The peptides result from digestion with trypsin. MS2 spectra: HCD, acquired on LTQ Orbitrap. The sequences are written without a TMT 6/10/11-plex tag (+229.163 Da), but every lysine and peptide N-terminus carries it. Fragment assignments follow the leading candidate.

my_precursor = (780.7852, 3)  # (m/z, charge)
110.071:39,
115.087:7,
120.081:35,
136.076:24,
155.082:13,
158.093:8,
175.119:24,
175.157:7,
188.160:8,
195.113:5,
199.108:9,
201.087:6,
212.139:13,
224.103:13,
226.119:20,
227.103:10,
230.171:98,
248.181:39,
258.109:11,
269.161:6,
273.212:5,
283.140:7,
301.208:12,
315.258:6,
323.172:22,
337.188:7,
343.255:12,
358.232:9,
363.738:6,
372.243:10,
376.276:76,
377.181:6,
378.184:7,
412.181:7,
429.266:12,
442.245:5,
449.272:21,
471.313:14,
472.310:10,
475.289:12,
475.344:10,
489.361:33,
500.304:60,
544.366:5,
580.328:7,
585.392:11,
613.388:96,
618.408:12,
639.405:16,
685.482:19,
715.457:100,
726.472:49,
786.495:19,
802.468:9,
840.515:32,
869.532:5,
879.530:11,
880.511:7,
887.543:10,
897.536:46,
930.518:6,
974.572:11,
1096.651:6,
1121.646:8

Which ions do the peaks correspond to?
y1 +K (376.28) | y2 +I (489.36) | y3 +E (618.41) | y4 +P (715.46) | y4++ (358.23) | y5 +A (786.50) | y6 +T (887.54) | y7 +S (974.57) | y8 +F (1121.65) | b1 +A (301.21) | b2 +A (372.24) | b3 +G (429.27) | b4 +A (500.30) | b5 +L (613.39) | b6 +L (726.47) | b7 +N (840.52) | b8 +G (897.54) | y6-H2O (869.53) | b8-H2O (879.53) | b8-NH3 (880.51) | a1 (273.21) | a4 (472.31) | a5 (585.39) | internal-GP (155.08) | internal-PP (195.11) | internal-PE-CO (199.11) | internal-PQ (226.12) | internal-PE (227.10) | internal-PPQ (323.17) | imm F (120.08) | tag ion (230.17)

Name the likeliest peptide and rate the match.
AAGALLNGPPQFSTAPEIK
Posterior probability: 99%

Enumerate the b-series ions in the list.
b1, b2, b3, b4, b5, b6, b7 and b8.